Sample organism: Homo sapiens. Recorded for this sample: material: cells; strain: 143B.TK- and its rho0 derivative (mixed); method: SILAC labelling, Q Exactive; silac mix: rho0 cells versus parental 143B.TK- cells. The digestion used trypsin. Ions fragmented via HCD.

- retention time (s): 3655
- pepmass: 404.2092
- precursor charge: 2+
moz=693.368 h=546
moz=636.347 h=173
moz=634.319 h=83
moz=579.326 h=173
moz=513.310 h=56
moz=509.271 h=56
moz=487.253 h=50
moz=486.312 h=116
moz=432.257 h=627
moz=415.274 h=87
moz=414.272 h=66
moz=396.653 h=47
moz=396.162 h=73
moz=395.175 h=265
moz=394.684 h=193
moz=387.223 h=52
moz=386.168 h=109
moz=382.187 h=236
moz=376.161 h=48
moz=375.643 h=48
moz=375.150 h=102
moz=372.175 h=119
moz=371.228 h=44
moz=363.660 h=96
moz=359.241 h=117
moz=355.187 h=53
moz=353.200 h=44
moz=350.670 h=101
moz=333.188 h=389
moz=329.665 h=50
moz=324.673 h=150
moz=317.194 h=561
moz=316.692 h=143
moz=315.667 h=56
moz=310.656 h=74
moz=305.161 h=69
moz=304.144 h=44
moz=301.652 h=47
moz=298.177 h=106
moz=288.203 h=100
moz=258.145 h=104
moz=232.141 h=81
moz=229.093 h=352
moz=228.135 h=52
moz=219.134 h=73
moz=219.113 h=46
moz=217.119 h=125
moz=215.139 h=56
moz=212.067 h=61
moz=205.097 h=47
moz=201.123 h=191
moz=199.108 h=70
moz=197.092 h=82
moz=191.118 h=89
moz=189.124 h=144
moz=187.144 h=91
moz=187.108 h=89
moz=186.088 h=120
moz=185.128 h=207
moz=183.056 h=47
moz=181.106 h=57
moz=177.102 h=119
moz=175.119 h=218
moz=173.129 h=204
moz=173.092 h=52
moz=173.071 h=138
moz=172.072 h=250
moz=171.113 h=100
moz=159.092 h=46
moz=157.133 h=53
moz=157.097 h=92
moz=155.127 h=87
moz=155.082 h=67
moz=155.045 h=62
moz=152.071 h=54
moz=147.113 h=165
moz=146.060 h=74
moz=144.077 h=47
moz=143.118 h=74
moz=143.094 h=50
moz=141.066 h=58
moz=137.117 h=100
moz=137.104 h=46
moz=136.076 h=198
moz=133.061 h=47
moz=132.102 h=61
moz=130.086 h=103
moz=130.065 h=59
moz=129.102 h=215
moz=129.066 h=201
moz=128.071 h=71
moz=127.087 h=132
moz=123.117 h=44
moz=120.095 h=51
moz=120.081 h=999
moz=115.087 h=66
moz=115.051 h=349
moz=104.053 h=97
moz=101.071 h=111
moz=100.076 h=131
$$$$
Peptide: (+43.01)-AGGFVTGR (confidence 0.99)
Molecular formula: C34H54N12O11 | Intensity explained: 34% | Bonds covered: 7 of 7 | Protein: DNA-directed RNA polymerase I subunit RPA1 (POLR1A, O95602) | Location: 947-954 | Species: Homo sapiens | Neutral mass: 806.404 Da | Order not fixed by the main ion series: none
Labelled peaks: 115.051 b1 | 120.081 imm F | 144.077 a2 | 172.072 b2 | 175.119 y1 | 229.093 b3 | 232.141 y2 | 258.145 int. VTG | 333.188 y3 | 376.161 b4 | 432.257 y4 | 579.326 y5 | 636.347 y6 | 693.368 y7